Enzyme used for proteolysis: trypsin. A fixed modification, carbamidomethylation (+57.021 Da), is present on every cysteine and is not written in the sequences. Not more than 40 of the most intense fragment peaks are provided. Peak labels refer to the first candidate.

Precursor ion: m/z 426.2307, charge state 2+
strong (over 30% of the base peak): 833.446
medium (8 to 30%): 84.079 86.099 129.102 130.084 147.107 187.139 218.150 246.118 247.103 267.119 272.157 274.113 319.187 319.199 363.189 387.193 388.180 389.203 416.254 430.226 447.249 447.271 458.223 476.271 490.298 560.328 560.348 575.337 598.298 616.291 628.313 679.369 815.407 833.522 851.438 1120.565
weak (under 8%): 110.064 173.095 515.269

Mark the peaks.
y2+ (218.15) | y3+ (319.20) | y4+ (447.25) | y5+ (560.35) | y1-H2O+ (129.10) | y1-NH3+ (130.08) | y4-NH3+ (430.23) | y5-NH3++ (272.16) | b3-NH3+ (388.18) | b4-H2O+ (515.27) | imm L/I (86.10)

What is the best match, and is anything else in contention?
QYLQTAK, probability 99%

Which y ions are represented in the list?
y2, y3, y4 and y5.